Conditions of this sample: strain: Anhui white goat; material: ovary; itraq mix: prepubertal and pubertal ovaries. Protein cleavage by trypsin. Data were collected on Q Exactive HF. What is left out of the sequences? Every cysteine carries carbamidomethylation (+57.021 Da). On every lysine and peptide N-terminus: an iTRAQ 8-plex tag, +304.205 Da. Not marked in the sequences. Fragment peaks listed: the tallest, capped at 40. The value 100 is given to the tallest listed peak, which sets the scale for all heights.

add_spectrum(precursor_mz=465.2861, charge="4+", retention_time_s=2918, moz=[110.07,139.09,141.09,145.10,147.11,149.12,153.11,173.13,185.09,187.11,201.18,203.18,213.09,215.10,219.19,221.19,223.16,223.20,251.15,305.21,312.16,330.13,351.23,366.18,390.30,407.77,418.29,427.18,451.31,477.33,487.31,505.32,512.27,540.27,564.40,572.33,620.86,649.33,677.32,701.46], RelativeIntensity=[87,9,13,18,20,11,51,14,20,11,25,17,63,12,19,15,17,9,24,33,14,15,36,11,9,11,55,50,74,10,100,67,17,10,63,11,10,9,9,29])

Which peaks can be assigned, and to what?
- H immonium, 110.07
- int. PD-CO, 185.09
- int. DV-CO, 187.11
- int. PD, 213.09
- int. DV, 215.10
- int. LH-CO, 223.16
- int. LH, 251.15
- cleaved tag, 305.21
- int. PDV, 312.16
- int. DVD, 330.13
- y3++, 351.23
- int. DLH, 366.18
- a1+, 390.30
- y4++, 407.77
- b1+, 418.29
- y1+, 451.31
- a2+, 477.33
- b2-H2O+, 487.31
- b2+, 505.32
- y2+, 564.40
- y7++, 572.33
- y8++, 620.86
- int. PDVDLH, 677.32
- y3+, 701.46

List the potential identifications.
ISIPDVDLHLK, probability 0.99

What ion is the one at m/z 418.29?
The ion at m/z 418.29 is b1+, corresponding to the first residue (I), charge 1+.

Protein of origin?
AHNAK nucleoprotein (AHNAK, A0A452EQJ4), residues 751 to 761 (shared; other genes: 1).

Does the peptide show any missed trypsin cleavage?
No missed cleavages.